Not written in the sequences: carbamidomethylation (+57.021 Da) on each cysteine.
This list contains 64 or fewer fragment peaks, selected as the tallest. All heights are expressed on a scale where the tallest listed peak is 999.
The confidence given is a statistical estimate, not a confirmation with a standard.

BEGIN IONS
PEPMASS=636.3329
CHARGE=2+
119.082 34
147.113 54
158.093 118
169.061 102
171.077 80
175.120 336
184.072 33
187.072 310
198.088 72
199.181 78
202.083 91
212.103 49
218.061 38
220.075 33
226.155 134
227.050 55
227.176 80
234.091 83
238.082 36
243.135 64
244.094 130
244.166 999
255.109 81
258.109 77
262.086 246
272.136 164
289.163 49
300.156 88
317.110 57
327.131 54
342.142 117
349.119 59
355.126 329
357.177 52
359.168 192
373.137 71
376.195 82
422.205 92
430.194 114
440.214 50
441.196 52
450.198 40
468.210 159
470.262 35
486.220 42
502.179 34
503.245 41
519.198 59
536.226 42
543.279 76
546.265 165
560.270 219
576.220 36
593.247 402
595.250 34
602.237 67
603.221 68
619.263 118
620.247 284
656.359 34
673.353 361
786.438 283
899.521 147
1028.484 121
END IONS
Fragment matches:
y1 +K 147.113
y2 +P 244.166
y5 +GSD 503.245
y6 +G 560.270
y7 +L 673.353
y8 +L 786.438
y9 +L 899.521
b2 +EG 187.072
b3 +G 244.094
b4 +E 373.137
b5 +L 486.220
b11 1028.484
y2-H2O 226.155
b2-H2O 169.061
b4-H2O 355.126
b5-H2O 468.210
int GGS-H2O 184.072
int LL-CO 199.181
int GGS 202.083
int LL 227.176
int EL 243.135
int GEL 300.156
int GGSD 317.110
int GGEL 357.177
Ranked matches: {"EGGELLLGGSDPK": 0.99}
Error: +8.4 ppm; Intensity explained: 51%; Bond coverage: 9 of 12; Protein: Cathepsin D (MGAL_10B023626, A0A8B6D4C8); Position in protein: 220-232; Protein's organism: Mytilus galloprovincialis; Observed mass: 1270.651 Da; Residues whose order the peaks leave open: E1-G2, G9-D11

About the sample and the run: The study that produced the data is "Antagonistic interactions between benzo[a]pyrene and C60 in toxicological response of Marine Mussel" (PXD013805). The sample under study is from Mytilus galloprovincialis. Recorded for this sample: material: digestive gland. Peptides were produced with trypsin as the protease. The peptides were measured on LTQ Orbitrap Velos.